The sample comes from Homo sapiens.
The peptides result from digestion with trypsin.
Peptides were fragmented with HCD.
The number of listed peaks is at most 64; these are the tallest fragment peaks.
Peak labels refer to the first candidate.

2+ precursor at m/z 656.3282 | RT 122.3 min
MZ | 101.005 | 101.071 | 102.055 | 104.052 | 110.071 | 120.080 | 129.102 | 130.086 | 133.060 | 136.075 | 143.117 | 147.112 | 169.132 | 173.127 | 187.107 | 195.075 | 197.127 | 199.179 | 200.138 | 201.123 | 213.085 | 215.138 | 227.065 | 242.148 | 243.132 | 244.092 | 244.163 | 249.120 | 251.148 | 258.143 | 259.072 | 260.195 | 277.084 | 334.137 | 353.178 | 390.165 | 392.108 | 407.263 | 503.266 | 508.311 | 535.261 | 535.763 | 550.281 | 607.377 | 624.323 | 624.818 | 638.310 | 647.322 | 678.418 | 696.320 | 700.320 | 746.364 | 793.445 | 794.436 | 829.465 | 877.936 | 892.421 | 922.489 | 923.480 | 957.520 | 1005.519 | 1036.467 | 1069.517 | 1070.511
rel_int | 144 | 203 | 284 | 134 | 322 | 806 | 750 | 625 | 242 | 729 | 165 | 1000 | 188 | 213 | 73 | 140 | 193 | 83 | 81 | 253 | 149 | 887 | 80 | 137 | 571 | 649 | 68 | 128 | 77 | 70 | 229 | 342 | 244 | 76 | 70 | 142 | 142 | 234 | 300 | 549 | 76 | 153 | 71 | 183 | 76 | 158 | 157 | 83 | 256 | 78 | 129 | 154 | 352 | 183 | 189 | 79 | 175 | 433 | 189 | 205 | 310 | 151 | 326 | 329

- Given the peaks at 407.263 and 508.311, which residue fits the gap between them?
  That is a gap of 101.048, so it matches threonine (T) (residue mass 101.048).

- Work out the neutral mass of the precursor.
  Using (m/z − 1.00728) × 2, the mass is 1310.642 Da.

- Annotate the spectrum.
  {"y1": 147.112, "y2": 260.195, "y3": 407.263, "y4": 508.311, "y5": 607.377, "y6": 678.418, "y7": 793.445, "y8": 922.489, "y9": 1069.517, "y9++": 535.261, "b2": 243.132, "b3": 390.165, "y1-H2O": 129.102, "y1-NH3": 130.086, "y9-CH4SO": 1005.519, "y9-CH4SO++": 503.266, "a2": 215.138, "precursor-CH4SO++": 624.323, "precursor-H2O++": 647.322, "VT-CO internal": 173.127, "VT internal": 201.123, "TF internal": 249.120, "EM[+15.9949]-H2O internal": 259.072, "EM[+15.9949] internal": 277.084, "M[+15.9949]ED internal": 392.108, "immonium E": 102.055, "immonium M": 104.052, "immonium F": 120.080, "y9 isotope": 1070.511}

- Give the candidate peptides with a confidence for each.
  LEM[+15.9949]EDAVTFLK - 99%

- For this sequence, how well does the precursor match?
  The calculated m/z is 656.3287, so the error is -0.7 ppm.